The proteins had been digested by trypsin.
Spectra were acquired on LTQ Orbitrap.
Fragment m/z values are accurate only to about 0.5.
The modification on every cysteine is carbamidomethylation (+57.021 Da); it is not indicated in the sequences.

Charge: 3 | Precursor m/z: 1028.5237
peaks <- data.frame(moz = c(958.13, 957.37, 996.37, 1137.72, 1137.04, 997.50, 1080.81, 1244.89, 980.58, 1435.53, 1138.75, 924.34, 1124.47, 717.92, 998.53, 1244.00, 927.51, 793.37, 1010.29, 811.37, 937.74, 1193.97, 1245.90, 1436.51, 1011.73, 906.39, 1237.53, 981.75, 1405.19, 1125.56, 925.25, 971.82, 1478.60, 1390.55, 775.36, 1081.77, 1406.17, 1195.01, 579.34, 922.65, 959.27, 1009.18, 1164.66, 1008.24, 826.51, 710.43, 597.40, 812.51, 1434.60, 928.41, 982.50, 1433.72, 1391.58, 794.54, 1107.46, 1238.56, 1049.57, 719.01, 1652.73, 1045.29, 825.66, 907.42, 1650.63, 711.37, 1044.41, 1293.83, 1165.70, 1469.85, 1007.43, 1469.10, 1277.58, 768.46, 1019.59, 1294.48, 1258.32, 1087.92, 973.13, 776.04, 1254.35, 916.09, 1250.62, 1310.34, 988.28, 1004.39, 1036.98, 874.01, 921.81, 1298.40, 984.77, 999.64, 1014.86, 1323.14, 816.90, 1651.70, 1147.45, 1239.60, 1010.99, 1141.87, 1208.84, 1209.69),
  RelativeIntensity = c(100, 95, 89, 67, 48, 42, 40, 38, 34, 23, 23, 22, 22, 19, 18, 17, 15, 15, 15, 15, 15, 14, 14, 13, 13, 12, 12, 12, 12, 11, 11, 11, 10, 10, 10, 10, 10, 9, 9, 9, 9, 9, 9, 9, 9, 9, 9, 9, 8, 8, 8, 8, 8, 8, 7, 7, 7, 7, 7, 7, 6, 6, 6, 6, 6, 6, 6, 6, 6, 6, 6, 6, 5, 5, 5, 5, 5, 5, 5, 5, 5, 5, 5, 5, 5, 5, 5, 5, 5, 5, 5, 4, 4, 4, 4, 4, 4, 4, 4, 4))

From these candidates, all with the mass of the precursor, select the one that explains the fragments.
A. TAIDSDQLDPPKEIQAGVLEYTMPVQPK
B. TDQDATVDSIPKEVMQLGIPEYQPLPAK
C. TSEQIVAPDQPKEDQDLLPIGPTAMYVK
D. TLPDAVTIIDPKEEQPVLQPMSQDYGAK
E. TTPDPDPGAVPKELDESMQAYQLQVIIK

Result: D, TLPDAVTIIDPKEEQPVLQPMSQDYGAK.

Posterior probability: 98%
Peak assignments: y26+++ (957.37) | y9+ (996.37) | y20++ (1137.04) | y9+ M+1 (997.50) | y19++ (1080.81) | b18++ (980.58) | y26++ (1435.53) | b9+ or b17++ (924.34) | y10+ (1124.47) | y22++ (1244.00) | b8-H2O+ (793.37) | b8+ (811.37) | b9-H2O+ (906.39) | y11+ (1237.53) | b25++ (1405.19) | y10+ M+1 (1125.56) | b6-H2O+ (579.34) | b6+ (597.40) | b8+ M+1 (812.51) | y13+ or b26++ (1433.72) | b8-H2O+ M+1 (794.54) | y10-NH3+ (1107.46) | y11+ M+1 (1238.56) | b9-H2O+ M+1 (907.42) | b19++ (1044.41) | y23++ (1293.83) | b27++ (1469.10)